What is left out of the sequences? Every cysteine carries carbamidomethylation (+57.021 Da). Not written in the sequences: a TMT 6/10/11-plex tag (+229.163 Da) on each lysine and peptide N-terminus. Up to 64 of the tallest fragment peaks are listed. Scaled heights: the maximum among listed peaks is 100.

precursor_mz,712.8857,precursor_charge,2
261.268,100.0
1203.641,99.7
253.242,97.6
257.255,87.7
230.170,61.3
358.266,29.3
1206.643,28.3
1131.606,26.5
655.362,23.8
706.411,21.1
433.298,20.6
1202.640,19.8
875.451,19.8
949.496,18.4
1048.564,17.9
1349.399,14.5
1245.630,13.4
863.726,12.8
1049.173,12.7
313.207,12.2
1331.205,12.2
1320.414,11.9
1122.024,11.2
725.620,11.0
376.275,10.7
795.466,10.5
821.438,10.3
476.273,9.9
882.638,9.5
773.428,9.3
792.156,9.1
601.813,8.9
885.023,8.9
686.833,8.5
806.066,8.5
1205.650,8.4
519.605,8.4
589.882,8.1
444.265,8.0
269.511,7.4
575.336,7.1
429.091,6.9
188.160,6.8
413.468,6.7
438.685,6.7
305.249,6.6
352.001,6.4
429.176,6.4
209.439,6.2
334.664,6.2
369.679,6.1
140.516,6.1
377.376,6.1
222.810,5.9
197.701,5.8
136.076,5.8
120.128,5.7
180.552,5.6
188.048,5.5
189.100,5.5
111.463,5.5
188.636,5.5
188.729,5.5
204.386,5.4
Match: M[Oxidation]VQDCIGK - moderate, 70% / M[Oxidation]VQDCLGK - very low, 20%
The I/L forms fit the peaks equally well.
Peaks accounted for (top candidate): 230.170: whole tag, 358.266: y1-H2O, 655.362: b4-CH4SO, 706.411: y4, 433.298: y2, 949.496: y6, 1048.564: y7, 376.275: y1, 821.438: y5, 476.273: b2

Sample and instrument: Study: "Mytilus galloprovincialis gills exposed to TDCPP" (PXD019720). The sample was sourced from Mytilus galloprovincialis. Recorded for this sample: run type: fraction series; material: gills; mixed conditions: control, solvent control (acetone) and TDCPP 10 µg/L at 7 and 28 days; extract: high pH reversed-phase peptide fraction; fraction: fraction 5. For digestion, trypsin was used. Acquired on LTQ Orbitrap Elite.